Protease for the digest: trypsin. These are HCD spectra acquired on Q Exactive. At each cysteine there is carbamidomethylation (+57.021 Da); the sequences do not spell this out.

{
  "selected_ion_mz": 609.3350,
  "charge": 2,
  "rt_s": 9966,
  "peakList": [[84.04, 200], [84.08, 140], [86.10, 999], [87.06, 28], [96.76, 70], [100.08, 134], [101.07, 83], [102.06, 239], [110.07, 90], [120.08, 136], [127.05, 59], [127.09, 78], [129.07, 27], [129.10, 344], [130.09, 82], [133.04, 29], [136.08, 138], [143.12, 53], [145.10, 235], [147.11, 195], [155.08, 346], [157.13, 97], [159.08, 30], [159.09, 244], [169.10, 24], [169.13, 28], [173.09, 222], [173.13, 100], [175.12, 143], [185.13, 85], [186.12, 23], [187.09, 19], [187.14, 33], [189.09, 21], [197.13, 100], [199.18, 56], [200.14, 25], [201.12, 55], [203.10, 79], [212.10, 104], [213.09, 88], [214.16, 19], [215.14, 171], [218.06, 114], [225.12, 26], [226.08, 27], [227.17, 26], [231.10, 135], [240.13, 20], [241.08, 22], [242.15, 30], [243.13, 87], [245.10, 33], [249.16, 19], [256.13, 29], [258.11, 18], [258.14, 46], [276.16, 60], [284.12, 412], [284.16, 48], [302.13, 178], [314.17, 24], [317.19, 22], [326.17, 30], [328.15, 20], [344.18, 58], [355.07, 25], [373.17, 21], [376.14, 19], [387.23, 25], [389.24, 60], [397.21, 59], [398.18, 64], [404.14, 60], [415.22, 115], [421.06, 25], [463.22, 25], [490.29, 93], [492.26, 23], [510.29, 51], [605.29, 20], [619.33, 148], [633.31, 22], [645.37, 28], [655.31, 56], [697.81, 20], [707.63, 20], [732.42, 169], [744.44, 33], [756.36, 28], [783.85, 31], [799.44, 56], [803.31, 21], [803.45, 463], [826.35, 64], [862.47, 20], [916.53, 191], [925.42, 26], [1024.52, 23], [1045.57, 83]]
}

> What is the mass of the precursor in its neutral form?
Taking the proton mass 1.00728 off the m/z and then multiplying by 2 gives 1216.655 Da.

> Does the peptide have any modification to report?
Modifications to report: none.

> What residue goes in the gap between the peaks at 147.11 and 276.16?
gap=129.05; residue=glutamate (E); residue mass=129.04

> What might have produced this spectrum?
ATEIALETLEK 0.99

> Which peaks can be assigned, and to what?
[(84.04, "imm(E-H2O)"), (84.08, "imm(K-NH3)"), (86.10, "imm(L/I)"), (102.06, "imm(E)"), (129.10, "y1-H2O"), (130.09, "y1-NH3"), (145.10, "a2"), (147.11, "y1"), (155.08, "b2-H2O"), (157.13, "int(IA-CO)"), (173.09, "b2"), (185.13, "int(IA)"), (187.14, "int(TL-CO)"), (197.13, "int(TL-H2O)"), (203.10, "int(TE-CO)"), (213.09, "int(TE-H2O)"), (215.14, "int(TL)"), (225.12, "int(EI-H2O)"), (231.10, "int(TE)"), (243.13, "int(EI)"), (258.14, "y2-H2O"), (276.16, "y2"), (284.12, "b3-H2O"), (302.13, "b3"), (314.17, "int(EIA)"), (326.17, "int(TEI-H2O)"), (344.18, "int(TEI)"), (389.24, "y3"), (397.21, "b4-H2O"), (415.22, "b4"), (490.29, "y4"), (619.33, "y5"), (732.42, "y6"), (803.45, "y7"), (916.53, "y8"), (1045.57, "y9")]